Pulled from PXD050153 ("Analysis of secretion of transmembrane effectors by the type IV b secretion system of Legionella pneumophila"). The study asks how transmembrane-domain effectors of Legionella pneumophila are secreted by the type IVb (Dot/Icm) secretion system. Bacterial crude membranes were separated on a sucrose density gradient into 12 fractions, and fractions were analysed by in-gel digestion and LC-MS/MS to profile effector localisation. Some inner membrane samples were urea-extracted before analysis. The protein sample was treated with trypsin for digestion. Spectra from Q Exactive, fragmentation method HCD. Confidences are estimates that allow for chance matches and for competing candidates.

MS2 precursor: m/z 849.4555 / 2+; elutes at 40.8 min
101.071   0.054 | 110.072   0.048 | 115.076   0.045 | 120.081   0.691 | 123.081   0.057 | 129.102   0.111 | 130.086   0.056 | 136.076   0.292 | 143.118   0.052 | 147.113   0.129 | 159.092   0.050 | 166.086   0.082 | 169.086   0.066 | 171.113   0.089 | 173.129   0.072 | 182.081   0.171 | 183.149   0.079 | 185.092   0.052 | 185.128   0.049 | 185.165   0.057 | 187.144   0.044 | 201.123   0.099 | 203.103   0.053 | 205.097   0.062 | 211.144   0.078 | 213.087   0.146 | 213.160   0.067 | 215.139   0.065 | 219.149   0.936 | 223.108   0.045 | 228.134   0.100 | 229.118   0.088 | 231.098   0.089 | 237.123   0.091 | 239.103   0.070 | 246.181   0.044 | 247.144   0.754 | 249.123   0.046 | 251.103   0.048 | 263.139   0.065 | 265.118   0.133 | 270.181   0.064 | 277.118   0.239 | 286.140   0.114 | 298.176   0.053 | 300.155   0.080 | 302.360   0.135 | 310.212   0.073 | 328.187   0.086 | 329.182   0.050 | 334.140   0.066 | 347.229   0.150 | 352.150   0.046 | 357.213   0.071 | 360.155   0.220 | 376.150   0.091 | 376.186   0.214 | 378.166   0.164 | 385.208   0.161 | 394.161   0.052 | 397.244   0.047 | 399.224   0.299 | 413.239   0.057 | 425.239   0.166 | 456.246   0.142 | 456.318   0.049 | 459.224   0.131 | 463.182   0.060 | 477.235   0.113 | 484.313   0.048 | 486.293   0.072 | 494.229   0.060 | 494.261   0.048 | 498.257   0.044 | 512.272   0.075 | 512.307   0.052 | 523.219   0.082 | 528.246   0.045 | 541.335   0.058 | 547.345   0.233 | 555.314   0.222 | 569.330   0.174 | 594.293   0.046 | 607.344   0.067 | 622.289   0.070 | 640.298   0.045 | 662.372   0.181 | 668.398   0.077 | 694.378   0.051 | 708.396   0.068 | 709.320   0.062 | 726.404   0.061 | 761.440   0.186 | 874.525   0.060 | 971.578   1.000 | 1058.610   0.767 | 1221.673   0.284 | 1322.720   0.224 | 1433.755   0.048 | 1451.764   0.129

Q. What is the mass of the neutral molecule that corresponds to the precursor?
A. First m/z − 1.00728, then × 2: 1696.896 Da.

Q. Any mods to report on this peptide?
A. Yes (deamidation on Q3).

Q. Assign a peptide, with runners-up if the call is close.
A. VFQ[+0.9840]TYSPIVDSITVK
Certainty: almost certain, 99%

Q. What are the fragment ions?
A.
F immonium: 120.08
y1-H2O: 129.10
y1-NH3: 130.09
Y immonium: 136.08
y1: 147.11
internal SI-CO: 173.13
internal PI-CO: 183.15
internal SP: 185.09
internal IV-CO: 185.17
internal IT-CO: 187.14
internal SI: 201.12
internal Q[+0.9840]T-CO: 203.10
internal PI: 211.14
internal Q[+0.9840]T-H2O: 213.09
internal IV: 213.16
internal IT: 215.14
a2: 219.15
internal YS-CO: 223.11
internal Q[+0.9840]T: 231.10
internal TY-CO: 237.12
y2: 246.18
b2: 247.14
internal FQ[+0.9840]-CO: 249.12
internal YS: 251.10
internal TY: 265.12
internal FQ[+0.9840]: 277.12
internal SPI: 298.18
internal PIV: 310.21
internal IVD: 328.19
internal TYS-H2O: 334.14
y3: 347.23
internal TYS: 352.15
internal FQ[+0.9840]T-H2O: 360.16
internal Q[+0.9840]TY-H2O: 376.15
b3: 376.19
internal FQ[+0.9840]T: 378.17
internal Q[+0.9840]TY: 394.16
internal SPIV: 397.24
internal PIVD: 425.24
b4-H2O: 459.22
b4: 477.24
y9++: 486.29
internal PIVDS: 512.27
y5: 547.35
b5-H2O: 622.29
b5: 640.30
y6: 662.37
b6-H2O: 709.32
y7: 761.44
y8: 874.53
y9: 971.58
y10: 1058.61
y11: 1221.67
y12: 1322.72
y13-H2O: 1433.76
y13: 1451.76

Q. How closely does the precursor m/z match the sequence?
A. The calculated m/z is 849.4535, so the error is +2.4 ppm.

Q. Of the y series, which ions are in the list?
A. y1, y2, y3, y5, y6, y7, y8, y9, y10, y11, y12 and y13.